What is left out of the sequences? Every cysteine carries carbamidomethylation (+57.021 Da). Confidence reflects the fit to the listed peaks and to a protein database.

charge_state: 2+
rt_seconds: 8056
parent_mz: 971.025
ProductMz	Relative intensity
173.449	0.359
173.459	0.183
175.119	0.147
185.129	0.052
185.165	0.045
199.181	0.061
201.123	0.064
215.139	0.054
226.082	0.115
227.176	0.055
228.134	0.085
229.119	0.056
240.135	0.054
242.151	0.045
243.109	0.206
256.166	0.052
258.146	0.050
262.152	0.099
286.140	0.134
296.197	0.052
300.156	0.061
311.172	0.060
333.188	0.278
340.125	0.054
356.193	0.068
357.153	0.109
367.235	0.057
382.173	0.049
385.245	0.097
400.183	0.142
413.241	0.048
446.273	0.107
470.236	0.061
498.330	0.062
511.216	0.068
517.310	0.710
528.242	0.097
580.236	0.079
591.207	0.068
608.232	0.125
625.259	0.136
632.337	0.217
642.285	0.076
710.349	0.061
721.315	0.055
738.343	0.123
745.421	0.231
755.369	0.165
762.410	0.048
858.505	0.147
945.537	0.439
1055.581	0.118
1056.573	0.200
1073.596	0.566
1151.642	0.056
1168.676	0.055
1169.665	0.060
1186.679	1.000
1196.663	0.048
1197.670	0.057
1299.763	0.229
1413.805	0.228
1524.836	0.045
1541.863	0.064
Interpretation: DGLNQNIIQSILDAIASR (high)
Modified residues: none | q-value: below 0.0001 | Species: Fusobacterium nucleatum | Observed mass: 1940.035 Da
Peak assignments: {"y_1": 175.119, "int. AI": 185.129, "int. II-CO": 199.181, "int. SI": 201.123, "int. II": 227.176, "int. LN": 228.134, "int. LD": 229.119, "int. IQ": 242.151, "int. NQ": 243.109, "int. AIA": 256.166, "a_3": 258.146, "y_2": 262.152, "b_3": 286.140, "int. LDA": 300.156, "y_3": 333.188, "int. LNQ": 356.193, "int. NQN": 357.153, "b_4-H2O": 382.173, "b_4": 400.183, "int. ILDA": 413.241, "y_4": 446.273, "int. LNQN": 470.236, "b_5-NH3": 511.216, "y_5": 517.310, "b_5": 528.242, "b_6-NH3": 625.259, "y_6": 632.337, "b_6": 642.285, "b_7-NH3": 738.343, "y_7": 745.421, "b_7": 755.369, "y_8": 858.505, "y_9": 945.537, "y_10-H2O": 1055.581, "y_10-NH3": 1056.573, "y_10": 1073.596, "y_11-H2O": 1168.676, "y_11": 1186.679, "y_12": 1299.763, "y_13": 1413.805, "y_14-NH3": 1524.836, "y_14": 1541.863}

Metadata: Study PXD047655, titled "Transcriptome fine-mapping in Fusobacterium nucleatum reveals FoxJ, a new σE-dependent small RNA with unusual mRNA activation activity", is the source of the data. Sample: Fusobacterium nucleatum subsp. nucleatum ATCC 23726. Conditions of this sample: strain: ATCC 23726; material: cells; genome: NZ_CP028109.1. Protein digestion was performed with trypsin. Spectra were recorded on Orbitrap Fusion using HCD fragmentation.